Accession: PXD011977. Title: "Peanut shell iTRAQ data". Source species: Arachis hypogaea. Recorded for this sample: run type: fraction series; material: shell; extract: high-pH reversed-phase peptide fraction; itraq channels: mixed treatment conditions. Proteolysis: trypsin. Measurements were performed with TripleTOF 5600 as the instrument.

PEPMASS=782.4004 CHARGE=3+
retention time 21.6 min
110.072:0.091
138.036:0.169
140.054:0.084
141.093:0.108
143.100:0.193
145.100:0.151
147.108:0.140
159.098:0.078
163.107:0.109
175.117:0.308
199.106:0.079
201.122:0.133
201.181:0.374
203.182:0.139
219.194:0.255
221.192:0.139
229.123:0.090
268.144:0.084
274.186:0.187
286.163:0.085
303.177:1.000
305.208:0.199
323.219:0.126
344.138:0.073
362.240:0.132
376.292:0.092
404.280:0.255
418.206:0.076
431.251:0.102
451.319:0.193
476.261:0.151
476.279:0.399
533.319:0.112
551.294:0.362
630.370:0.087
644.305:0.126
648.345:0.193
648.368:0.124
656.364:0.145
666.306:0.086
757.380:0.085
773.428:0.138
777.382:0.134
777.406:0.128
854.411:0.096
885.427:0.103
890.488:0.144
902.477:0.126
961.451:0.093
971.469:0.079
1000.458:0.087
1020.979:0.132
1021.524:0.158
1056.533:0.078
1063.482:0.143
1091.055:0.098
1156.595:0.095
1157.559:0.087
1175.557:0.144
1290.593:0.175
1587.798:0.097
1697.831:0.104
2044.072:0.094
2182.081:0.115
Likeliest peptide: [iTRAQ8plex]-VEDELIADRDQLPEDQR
Match confidence: 0.99
Other contenders: none
PTMs: an iTRAQ 8-plex tag on the N-terminus
Formula: C91[13C]7H161N28[15N]O37
Calculated monoisotopic mass: 2344.1813 Da
Mass error: -0.8 ppm
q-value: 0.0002
Protein match: Uncharacterized protein (Ahy_B01g052260, A0A445AP34)
Species: Arachis hypogaea
Neutral mass: 2344.179 Da
Stretches of unproven order: I6-R9, P13-E14
Assigned peaks: {"175.117": "y1", "303.177": "y2", "376.292": "a1", "404.280": "b1", "418.206": "y3", "533.319": "b2", "644.305": "y5", "648.345": "b3", "757.380": "y6", "777.382": "b4", "885.427": "y7", "890.488": "b5", "971.469": "y16 2+", "1000.458": "y8", "1697.831": "y14"}